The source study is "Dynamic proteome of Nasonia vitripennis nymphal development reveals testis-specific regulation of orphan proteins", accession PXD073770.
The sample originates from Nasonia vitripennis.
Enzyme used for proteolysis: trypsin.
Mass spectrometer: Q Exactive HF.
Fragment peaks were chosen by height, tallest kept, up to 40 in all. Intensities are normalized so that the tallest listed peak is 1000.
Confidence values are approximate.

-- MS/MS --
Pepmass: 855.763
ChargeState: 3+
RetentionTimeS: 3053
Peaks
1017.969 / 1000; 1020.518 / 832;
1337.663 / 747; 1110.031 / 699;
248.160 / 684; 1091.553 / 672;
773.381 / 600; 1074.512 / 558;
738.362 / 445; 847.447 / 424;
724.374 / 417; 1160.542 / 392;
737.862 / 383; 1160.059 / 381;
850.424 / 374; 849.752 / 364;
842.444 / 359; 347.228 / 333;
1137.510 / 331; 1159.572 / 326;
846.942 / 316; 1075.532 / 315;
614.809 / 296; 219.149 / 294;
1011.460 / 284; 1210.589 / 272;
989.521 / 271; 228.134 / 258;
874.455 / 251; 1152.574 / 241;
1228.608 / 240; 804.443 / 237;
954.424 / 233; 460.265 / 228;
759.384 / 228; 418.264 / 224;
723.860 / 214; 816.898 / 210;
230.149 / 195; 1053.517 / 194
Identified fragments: a2 (219.149), y2-H2O (230.149), y2 (248.160), y3 (347.228), y4 (418.264), b4 (460.265), y12++ (614.809), b13++ (737.862), b13++ M+1 (738.362), b14++ (773.381), y8 (804.443), b15++ (816.898), b8 (842.444), precursor-H2O+++ (849.752), b9 (989.521), b19++ (1017.969), y10 (1020.518), y20++ (1053.517), b20++ (1074.512), y11 (1091.553), b21++ (1110.031), b10 (1152.574), b22++ (1159.572), y22++ (1160.059), y12-H2O (1210.589), y12 (1228.608), b12 (1337.663)
Proposed peptide: VFGRPGVEFYGQHASESGEIAVTK
How sure: 0.99
PTMs: none | Elemental formula: C115H173N31O36 | Calculated mass: 2564.2660 Da | Intensity explained: 74% | Neutral mass: 2564.267 Da | Order not shown by the fragments: V1-F2, G3-R4, P5-E8, G11-Q12, S17-E19, T23-K24